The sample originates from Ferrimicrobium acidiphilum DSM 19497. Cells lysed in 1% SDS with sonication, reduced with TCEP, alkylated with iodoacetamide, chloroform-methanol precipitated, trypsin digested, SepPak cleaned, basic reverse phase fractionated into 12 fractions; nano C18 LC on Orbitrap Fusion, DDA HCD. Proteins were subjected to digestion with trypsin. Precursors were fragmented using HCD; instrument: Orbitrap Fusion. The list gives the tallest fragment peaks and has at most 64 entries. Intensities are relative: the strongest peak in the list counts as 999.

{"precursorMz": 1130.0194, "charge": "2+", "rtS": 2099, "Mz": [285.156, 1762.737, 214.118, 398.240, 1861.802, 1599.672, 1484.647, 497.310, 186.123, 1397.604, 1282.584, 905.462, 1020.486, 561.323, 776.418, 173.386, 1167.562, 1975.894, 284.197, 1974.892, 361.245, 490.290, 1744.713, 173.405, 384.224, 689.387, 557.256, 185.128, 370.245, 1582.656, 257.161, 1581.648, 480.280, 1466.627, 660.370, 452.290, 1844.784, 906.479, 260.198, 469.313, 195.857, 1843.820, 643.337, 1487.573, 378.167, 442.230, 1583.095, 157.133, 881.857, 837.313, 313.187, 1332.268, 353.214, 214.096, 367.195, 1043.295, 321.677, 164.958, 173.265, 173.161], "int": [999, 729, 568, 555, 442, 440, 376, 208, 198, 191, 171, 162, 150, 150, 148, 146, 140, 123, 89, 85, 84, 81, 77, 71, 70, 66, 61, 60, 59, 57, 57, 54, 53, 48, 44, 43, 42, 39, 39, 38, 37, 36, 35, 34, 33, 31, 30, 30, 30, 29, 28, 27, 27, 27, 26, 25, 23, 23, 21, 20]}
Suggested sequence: NVAIVYDSN(deam)DFDQ(deam)SQAETLK
Estimated probability: 0.99
Modifications: deamidation on N9 and deamidation on Q13
Chemical formula: C97H147N23O39
Mass error: +0.7 ppm
Backbone bonds with an ion: 17 of 19
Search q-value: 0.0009
Source protein: Leucine-specific-binding protein (livK, A0A0D8FQH3)
Protein positions: 187-206
Protein's organism: Ferrimicrobium acidiphilum
Precursor neutral mass: 2258.024 Da
Order not fixed by the main ion series: N1-V2, L19-K20
Annotated peaks: int. AI-CO = 157.133, int. AI = 185.128, a2 = 186.123, b2 = 214.118, a3 = 257.161, y2 = 260.198, int. VAI = 284.197, b3 = 285.156, y3 = 361.245, a4 = 370.245, int. VYD = 378.167, b4 = 398.240, a5 = 469.313, b5-NH3 = 480.280, y4 = 490.290, b5 = 497.310, y5 = 561.323, b6 = 660.370, y6 = 689.387, y7 = 776.418, y8 = 905.462, y9 = 1020.486, y10 = 1167.562, y11 = 1282.584, y12 = 1397.604, y13-H2O = 1466.627, y13 = 1484.647, y14-H2O = 1581.648, y14-NH3 = 1582.656, y14 = 1599.672, y15-H2O = 1744.713, y15 = 1762.737, y16-NH3 = 1844.784, y16 = 1861.802, y17 = 1974.892, y17 13C = 1975.894